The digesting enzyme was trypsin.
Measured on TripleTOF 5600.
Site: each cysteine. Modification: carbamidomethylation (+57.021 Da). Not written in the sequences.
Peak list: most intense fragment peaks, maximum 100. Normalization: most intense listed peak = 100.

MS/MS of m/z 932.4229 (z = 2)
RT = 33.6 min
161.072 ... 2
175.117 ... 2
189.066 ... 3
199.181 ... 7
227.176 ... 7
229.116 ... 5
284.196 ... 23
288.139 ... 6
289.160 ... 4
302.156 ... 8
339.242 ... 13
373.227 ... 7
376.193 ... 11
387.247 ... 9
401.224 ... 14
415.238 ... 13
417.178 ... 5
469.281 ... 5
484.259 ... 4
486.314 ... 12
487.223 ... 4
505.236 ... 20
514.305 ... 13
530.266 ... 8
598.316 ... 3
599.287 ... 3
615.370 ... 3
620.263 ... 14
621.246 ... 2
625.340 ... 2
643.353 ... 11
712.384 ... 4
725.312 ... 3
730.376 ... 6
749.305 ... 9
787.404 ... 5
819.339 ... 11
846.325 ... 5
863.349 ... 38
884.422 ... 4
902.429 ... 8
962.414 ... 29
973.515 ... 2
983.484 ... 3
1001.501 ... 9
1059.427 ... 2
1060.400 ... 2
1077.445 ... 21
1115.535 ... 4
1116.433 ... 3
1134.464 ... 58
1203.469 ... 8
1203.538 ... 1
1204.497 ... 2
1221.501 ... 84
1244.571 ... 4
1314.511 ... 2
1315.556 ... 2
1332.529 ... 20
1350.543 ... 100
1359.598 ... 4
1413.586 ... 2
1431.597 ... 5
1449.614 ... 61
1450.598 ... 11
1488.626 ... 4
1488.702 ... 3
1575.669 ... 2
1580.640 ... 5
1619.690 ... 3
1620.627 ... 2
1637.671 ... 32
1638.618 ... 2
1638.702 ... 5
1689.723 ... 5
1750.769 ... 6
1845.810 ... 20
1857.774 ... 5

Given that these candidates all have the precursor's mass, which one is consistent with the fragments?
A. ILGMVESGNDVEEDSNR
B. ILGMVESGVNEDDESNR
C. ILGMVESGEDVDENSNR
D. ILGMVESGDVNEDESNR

The answer is ILGMVESGDVNEDESNR, option D.

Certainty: almost certain
Peak labels:
m/z 175.117: y1
m/z 199.181: a2
m/z 227.176: b2
m/z 229.116: internal VE
m/z 284.196: b3
m/z 288.139: internal GMV
m/z 289.160: y2
m/z 302.156: internal LGM
m/z 376.193: y3
m/z 401.224: internal LGMV
m/z 415.238: b4
m/z 417.178: internal GMVE
m/z 486.314: a5
m/z 487.223: y4-H2O
m/z 505.236: y4
m/z 514.305: b5
m/z 620.263: y5
m/z 625.340: b6-H2O
m/z 643.353: b6
m/z 725.312: y13^2+
m/z 730.376: b7
m/z 749.305: y6
m/z 787.404: b8
m/z 819.339: y15^2+
m/z 846.325: y7-NH3
m/z 863.349: y7
m/z 884.422: b9-H2O
m/z 902.429: b9
m/z 962.414: y8
m/z 983.484: b10-H2O
m/z 1001.501: b10
m/z 1059.427: y9-H2O
m/z 1060.400: y9-NH3
m/z 1077.445: y9
m/z 1115.535: b11
m/z 1116.433: y10-H2O
m/z 1134.464: y10
m/z 1203.469: y11-H2O
m/z 1221.501: y11
m/z 1244.571: b12
m/z 1332.529: y12-H2O
m/z 1350.543: y12
m/z 1359.598: b13
m/z 1431.597: y13-H2O
m/z 1449.614: y13
m/z 1488.626: b14
m/z 1575.669: b15
m/z 1580.640: y14
m/z 1620.627: y15-NH3
m/z 1637.671: y15
m/z 1689.723: b16
m/z 1750.769: y16